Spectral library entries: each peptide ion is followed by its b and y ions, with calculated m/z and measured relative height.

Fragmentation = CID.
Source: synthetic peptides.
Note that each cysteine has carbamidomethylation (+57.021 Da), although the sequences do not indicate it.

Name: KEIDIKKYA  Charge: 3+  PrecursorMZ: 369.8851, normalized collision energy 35
311.700 / 100 (y5++); 486.256 / 23 (b4); 364.221 / 11 (b6++); 490.277 / 2 (y8++)
509.308 / 1 (y4)

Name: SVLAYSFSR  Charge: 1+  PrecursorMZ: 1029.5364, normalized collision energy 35
659.315 / 100 (y5); 371.229 / 98 (b4); 730.352 / 98 (y6); 496.251 / 79 (y4)
843.436 / 63 (y7); 409.219 / 53 (y3); 534.292 / 49 (b5); 300.192 / 35 (b3)
621.324 / 30 (b6); 855.425 / 30 (b8); 942.504 / 21 (y8); 768.393 / 16 (b7)

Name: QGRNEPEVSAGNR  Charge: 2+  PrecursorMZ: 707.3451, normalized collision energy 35
829.416 / 100 (y8); 585.274 / 50 (b5); 603.321 / 41 (y6); 811.369 / 31 (b7)
614.805 / 19 (y11++); 504.252 / 16 (y5); 643.316 / 12 (y12++); 910.438 / 12 (b8)
1072.502 / 12 (y10); 997.470 / 9 (b9); 417.220 / 6 (y4); 456.231 / 6 (b4)
682.327 / 6 (b6); 958.459 / 6 (y9); 1068.507 / 6 (b10); 1239.571 / 6 (b12)
342.188 / 3 (b3); 1125.528 / 3 (b11)

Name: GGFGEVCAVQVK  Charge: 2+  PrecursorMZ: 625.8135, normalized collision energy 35
704.376 / 100 (y6); 803.444 / 72 (y7); 877.387 / 46 (b9); 374.240 / 40 (y3)
547.251 / 33 (b6); 568.792 / 31 (y10++); 989.508 / 29 (y9); 1104.514 / 26 (b11)
473.308 / 25 (y4); 544.345 / 25 (y5); 1005.446 / 19 (b10); 932.487 / 16 (y8)
448.183 / 15 (b5); 778.319 / 14 (b8); 246.181 / 11 (y2); 707.282 / 10 (b7)
402.226 / 6 (y7++); 597.303 / 5 (y11++); 262.119 / 4 (b3); 319.140 / 4 (b4)
495.258 / 3 (y9++)

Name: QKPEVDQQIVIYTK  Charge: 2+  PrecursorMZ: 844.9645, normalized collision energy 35
1432.768 / 100 (y12); 716.888 / 38 (y12++); 411.224 / 25 (y3); 524.308 / 25 (y4)
697.352 / 25 (b6); 992.578 / 25 (y8); 1107.604 / 25 (y9)

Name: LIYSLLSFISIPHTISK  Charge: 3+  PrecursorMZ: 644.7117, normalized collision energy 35
853.480 / 100 (y15++); 671.890 / 20 (y12++); 682.388 / 18 (y6); 771.948 / 18 (y14++)
227.175 / 14 (b2); 398.240 / 14 (y7++); 615.348 / 11 (y11++); 910.022 / 11 (y16++)
728.432 / 7 (y13++); 882.504 / 7 (y8); 341.698 / 5 (y6++); 590.355 / 5 (b5)
703.439 / 5 (b6); 1137.655 / 5 (b10); 390.239 / 2 (b3); 477.271 / 2 (b4)
795.472 / 2 (y7)

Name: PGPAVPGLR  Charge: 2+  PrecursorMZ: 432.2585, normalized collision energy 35
355.221 / 100 (y7++); 442.277 / 75 (y4); 422.240 / 55 (b5); 709.436 / 19 (y7)
541.346 / 18 (y5); 766.457 / 17 (y8); 323.171 / 13 (b4); 383.732 / 10 (y8++)
612.383 / 9 (y6); 155.081 / 5 (b2); 345.224 / 4 (y3); 175.119 / 3 (y1)
252.134 / 2 (b3); 519.293 / 2 (b6); 221.642 / 1 (y4++); 576.314 / 1 (b7)
689.398 / 1 (b8)

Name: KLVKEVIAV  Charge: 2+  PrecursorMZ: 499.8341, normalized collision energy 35
810.545 / 100 (b7); 441.295 / 78 (b8++); 870.566 / 52 (y8); 757.482 / 46 (y7)
189.123 / 45 (y2); 341.255 / 39 (b3); 405.776 / 21 (b7++); 697.461 / 21 (b6)
881.582 / 18 (b8); 658.413 / 17 (y6); 401.276 / 11 (y4); 469.350 / 10 (b4)
302.207 / 9 (y3); 242.186 / 7 (b2); 598.392 / 6 (b5); 299.700 / 3 (b5++)
435.787 / 3 (y8++); 329.710 / 2 (y6++); 349.234 / 2 (b6++); 530.318 / 2 (y5)

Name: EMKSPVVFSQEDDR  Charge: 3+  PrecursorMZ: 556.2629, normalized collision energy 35
448.691 / 100 (y7++); 534.215 / 78 (y4); 749.306 / 70 (y6); 662.274 / 57 (y5)
375.157 / 50 (y6++); 896.374 / 43 (y7); 405.173 / 39 (y3); 631.808 / 37 (b11++)
771.407 / 37 (b7); 498.225 / 35 (y8++); 459.741 / 26 (b8++); 503.257 / 20 (b9++)
672.339 / 17 (b6); 290.146 / 15 (y2); 386.207 / 13 (b7++); 567.287 / 13 (b10++)
689.321 / 11 (b12++); 918.475 / 11 (b8); 331.641 / 9 (y5++); 547.759 / 7 (y9++)
476.217 / 4 (b4); 596.286 / 4 (y10++); 639.802 / 4 (y11++); 703.849 / 4 (y12++)
746.835 / 4 (b13++); 769.369 / 4 (y13++); 995.443 / 4 (y8); 175.119 / 2 (y1)
261.090 / 2 (b2); 389.185 / 2 (b3); 1005.507 / 2 (b9)